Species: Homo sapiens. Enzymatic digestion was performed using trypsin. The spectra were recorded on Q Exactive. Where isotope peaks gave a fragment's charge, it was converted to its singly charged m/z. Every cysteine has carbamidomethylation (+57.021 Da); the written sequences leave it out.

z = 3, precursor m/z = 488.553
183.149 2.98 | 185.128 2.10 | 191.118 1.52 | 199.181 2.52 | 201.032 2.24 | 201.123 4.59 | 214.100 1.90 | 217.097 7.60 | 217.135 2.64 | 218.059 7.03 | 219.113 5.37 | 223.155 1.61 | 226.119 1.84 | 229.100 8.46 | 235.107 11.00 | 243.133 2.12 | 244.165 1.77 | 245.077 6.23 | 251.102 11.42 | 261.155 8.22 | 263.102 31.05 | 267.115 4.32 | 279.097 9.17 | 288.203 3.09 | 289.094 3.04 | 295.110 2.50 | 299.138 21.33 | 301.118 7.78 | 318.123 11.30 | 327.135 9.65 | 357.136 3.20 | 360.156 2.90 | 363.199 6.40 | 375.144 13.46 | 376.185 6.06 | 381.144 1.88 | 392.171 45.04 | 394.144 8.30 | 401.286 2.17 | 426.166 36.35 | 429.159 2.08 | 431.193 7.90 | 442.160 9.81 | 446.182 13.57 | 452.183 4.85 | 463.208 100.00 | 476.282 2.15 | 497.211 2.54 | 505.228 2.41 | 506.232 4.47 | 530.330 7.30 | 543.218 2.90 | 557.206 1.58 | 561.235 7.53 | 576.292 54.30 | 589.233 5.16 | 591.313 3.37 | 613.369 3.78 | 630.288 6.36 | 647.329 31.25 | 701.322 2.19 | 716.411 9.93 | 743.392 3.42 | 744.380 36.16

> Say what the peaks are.
internal AI (185.128); internal GC (218.059); internal MP (229.100); a2 (235.107); internal DY-CO (251.102); b2 (263.102); internal YM-CO (267.115); internal DY (279.097); internal AGC (289.094); internal YM (295.110); internal YY-CO (299.138); y2-NH3 (318.123); internal YY (327.135); y3-NH3 (375.144); y3 (392.171); b3 (426.166); internal DYY (442.160); y4-NH3 (446.182); y4 (463.208); a4 (561.235); y5 (576.292); b4 (589.233); y6 (647.329); y7 (744.380)

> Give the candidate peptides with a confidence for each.
1. FDYYMPAIAGCR (0.99)